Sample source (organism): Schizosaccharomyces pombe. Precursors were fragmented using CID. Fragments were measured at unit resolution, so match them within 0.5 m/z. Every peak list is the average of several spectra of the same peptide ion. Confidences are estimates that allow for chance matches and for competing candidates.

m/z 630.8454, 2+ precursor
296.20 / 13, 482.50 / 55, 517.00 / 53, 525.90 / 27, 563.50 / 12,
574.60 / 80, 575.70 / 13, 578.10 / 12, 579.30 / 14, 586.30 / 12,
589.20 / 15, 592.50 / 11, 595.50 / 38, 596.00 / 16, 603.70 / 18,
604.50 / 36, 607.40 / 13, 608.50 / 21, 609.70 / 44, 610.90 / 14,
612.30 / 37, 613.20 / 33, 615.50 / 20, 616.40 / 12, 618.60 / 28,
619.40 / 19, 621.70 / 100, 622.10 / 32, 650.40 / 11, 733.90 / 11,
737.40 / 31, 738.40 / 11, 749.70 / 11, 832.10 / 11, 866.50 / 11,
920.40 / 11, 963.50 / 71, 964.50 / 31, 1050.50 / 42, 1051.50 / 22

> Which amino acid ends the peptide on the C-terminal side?
Lysine, symbol K.

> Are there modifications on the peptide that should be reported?
No, nothing to report.

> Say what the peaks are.
m/z 650.40: y6
m/z 737.40: y7 +S
m/z 866.50: y8 +E
m/z 963.50: y9 +P
m/z 482.50: y9 2+
m/z 1050.50: y10 +S
m/z 525.90: y10 2+
m/z 574.60: y11 2+ +P
m/z 621.70: precursor-H2O 2+
m/z 738.40: y7 iso1
m/z 964.50: y9 iso1
m/z 1051.50: y10 iso1

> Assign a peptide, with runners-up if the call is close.
IPSPESFLSGVK, 99%

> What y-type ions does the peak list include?
y6, y7, y8, y9, y10 and y11.

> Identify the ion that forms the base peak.
mz=621.70; ion=precursor-H2O 2+; description=the whole peptide after loss of water

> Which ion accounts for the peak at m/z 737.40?
mz=737.40; ion=y7; description=the last 7 residues (SFLSGVK), charge 1+

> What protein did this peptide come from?
Uncharacterized protein P25A2.03 (SPCP25A2.03, Q9URT2), residues 469 to 480.